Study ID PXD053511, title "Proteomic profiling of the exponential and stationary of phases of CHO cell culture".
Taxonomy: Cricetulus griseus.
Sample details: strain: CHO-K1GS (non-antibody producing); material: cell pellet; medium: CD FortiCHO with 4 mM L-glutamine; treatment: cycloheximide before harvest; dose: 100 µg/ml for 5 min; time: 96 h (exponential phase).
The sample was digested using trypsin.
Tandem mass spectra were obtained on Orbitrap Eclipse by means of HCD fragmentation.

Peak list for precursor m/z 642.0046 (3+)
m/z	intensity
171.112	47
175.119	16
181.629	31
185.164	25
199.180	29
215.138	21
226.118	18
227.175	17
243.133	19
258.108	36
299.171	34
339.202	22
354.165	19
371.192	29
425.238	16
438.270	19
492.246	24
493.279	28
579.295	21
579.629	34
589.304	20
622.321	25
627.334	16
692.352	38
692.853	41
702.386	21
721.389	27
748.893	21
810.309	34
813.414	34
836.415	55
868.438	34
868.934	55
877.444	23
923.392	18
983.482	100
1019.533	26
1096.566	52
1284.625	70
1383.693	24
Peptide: AVQELVGMIFDVESMKK
Reliability: 0.99
Modified residues: none
Molecular formula: C85H142N20O26S2
Calculated mass: 1922.9846 Da
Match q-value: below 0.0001
Measured neutral mass: 1922.992 Da
Stretches of unproven order: A1-V2, G7-M8, S14-K17
Fragment ions:
983.48	y8
1284.63	y11
836.42	y7
868.93	y15-NH3²⁺
1096.57	y9
171.11	b2
692.85	y12²⁺ iso1
692.35	y12²⁺
258.11	internal QE
868.44	y15-H2O²⁺
813.41	y14²⁺
299.17	b3
371.19	internal QEL
493.28	y4
721.39	y6
622.32	y5
1383.69	y12
492.25	y8²⁺
877.44	y15²⁺
748.89	y13²⁺
215.14	internal EL-CO
243.13	internal EL